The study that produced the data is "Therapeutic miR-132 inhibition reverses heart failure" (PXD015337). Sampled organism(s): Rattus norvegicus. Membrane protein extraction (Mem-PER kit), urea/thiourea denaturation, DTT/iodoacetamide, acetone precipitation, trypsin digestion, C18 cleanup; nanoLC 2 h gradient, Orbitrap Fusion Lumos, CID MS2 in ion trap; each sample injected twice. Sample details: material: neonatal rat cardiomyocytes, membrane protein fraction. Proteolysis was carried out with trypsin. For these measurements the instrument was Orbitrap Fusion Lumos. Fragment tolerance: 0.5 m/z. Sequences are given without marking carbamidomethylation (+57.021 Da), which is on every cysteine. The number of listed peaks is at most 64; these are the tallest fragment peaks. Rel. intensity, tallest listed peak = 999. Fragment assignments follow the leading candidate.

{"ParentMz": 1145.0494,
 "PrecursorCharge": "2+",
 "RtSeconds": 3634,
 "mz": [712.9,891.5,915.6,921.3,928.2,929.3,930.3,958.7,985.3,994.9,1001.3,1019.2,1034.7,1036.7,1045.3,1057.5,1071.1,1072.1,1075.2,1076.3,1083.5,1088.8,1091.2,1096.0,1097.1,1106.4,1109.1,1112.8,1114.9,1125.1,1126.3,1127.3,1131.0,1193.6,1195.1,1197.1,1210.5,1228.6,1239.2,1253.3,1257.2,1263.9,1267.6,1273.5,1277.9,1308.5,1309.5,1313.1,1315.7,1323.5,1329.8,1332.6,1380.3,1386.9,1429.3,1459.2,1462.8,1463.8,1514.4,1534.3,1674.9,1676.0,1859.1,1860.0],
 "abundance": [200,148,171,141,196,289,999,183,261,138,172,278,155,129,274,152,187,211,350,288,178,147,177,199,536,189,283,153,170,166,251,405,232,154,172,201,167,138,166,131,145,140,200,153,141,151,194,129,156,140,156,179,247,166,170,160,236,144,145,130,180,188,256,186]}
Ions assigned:
| m/z | ion |
|---|---|
| 1228.6 | y(10) |
| 1315.7 | y(11) +S |
| 1462.8 | y(12) +F |
| 1674.9 | y(14) +PD |
| 1859.1 | y(16) +PS |
| 930.3 | y(16) 2+ |
| 1045.3 | y(18) 2+ +TE |
| 1088.8 | y(19) 2+ +S |
| 1463.8 | y(12) M+1 |
| 1676.0 | y(14) M+1 |
| 1860.0 | y(16) M+1 |
Possible peptides:
1. LSTEPSPDFSNYSEIAKFEK, confident, 99%
Chemical formula: C103H153N23O36 | Theoretical neutral mass: 2288.0849 Da | Precursor error: -0.3 ppm | Matched intensity: 22% | Source protein: Reticulon-4 (Rtn4, Q9JK11) | Taxon: Rattus norvegicus | Precursor neutral mass: 2288.084 Da